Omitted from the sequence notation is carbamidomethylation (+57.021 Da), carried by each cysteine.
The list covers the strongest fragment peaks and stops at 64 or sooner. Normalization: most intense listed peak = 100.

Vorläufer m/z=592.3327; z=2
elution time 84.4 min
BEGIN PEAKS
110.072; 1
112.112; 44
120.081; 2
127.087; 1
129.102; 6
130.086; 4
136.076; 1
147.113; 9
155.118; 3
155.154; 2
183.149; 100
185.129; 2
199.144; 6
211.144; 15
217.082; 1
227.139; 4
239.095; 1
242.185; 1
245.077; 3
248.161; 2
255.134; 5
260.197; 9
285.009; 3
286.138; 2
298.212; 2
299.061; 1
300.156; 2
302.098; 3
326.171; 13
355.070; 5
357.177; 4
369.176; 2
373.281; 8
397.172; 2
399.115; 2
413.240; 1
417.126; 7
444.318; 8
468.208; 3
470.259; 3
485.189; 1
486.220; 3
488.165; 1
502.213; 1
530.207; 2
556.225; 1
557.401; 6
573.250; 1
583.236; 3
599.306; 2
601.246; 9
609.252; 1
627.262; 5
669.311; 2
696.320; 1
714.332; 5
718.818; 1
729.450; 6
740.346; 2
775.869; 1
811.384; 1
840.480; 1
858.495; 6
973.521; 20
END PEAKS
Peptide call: (+26)-ALDEGDIALLK (confidence 0.85)
Mods: an acetaldehyde adduct on the N-terminus
Calculated monoisotopic mass: 1182.6496 Da
Mass error: +1.0 ppm
Intensity explained: 65%
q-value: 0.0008
Source protein: 26S proteasome regulatory subunit 7 (PSMC2, P35998)
Location: 24-34
Protein's organism: Homo sapiens
Residues the ladder does not order: A1-L2, G5-D6
Peak annotations:
- y1, 147.113
- y2, 260.197
- y3, 373.281
- y4, 444.318
- y5, 557.401
- y7, 729.450
- y8, 858.495
- y9, 973.521
- b2, 211.144
- b3, 326.171
- b6, 627.262
- b7, 740.346
- b8, 811.384
- y1-18, 129.102
- y1-17, 130.086
- y2-18, 242.185
- y8-18, 840.480
- b6-18, 609.252
- a2, 183.149
- int(IA), 185.129
- int(DE-28), 217.082
- int(DE), 245.077
- int(GDI), 286.138
- int(IAL), 298.212
- int(DIA), 300.156
- int(DEG), 302.098
- int(GDIA), 357.177
- int(DIAL), 413.240
- int(DEGD), 417.126

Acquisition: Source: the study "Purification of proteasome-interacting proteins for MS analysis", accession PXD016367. The sample comes from Homo sapiens. Formaldehyde cross-linking, lysis with bortezomib, anti-FLAG agarose pull-down, 3xFLAG peptide elution, decrosslinking in LDS buffer, short SDS-PAGE, in-gel trypsin digestion, LC-MS/MS on Q Exactive. Experimental condition: strain: HCT116; material: cells; genotype: PSMD6-EGFP-3xFLAG knock-in (homozygous); treatment: formaldehyde cross-linking 0.2%; extract: anti-FLAG pull-down, FLAG peptide elution. Digestion of the proteins employed trypsin. Instrument used: Q Exactive. Fragmentation used: HCD.